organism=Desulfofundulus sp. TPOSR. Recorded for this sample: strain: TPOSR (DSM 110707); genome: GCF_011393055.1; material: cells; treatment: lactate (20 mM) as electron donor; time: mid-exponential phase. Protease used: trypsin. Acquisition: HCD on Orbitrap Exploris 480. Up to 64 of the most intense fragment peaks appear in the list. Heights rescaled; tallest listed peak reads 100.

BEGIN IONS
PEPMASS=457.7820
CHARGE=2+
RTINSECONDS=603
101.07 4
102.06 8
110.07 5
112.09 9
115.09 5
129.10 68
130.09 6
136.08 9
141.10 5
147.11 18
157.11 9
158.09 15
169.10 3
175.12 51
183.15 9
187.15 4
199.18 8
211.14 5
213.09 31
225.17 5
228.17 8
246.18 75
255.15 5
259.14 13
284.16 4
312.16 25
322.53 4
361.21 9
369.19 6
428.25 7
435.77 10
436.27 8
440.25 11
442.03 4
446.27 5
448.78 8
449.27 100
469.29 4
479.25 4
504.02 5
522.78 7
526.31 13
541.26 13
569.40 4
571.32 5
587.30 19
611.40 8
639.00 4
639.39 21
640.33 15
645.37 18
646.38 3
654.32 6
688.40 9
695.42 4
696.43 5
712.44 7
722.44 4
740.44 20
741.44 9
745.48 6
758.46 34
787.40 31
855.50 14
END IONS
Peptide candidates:
1. RLAQGLTR - 99%
Modified residues: none | Chemical formula: C38H71N15O11 | Theoretical neutral mass: 913.5457 Da | Bonds covered: 6 of 7 | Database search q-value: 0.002 | Source protein: Acetyltransferase (SAMN02745219_01243, A0A1M6ELP2) | Precursor neutral mass: 913.549 Da
Peak identities: 101.07: immonium Q, 112.09: immonium R-NH3, 157.11: y1-H2O, 158.09: y1-NH3, 175.12: y1, 255.15: b5-NH3^2, 259.14: y2-NH3, 446.27: y4, 448.78: parent-H2O^2, 449.27: parent-NH3^2, 469.29: b4, 526.31: b5, 611.40: a6, 639.39: b6, 645.37: y6, 722.44: b7-H2O, 740.44: b7, 741.44: y7-NH3, 758.46: y7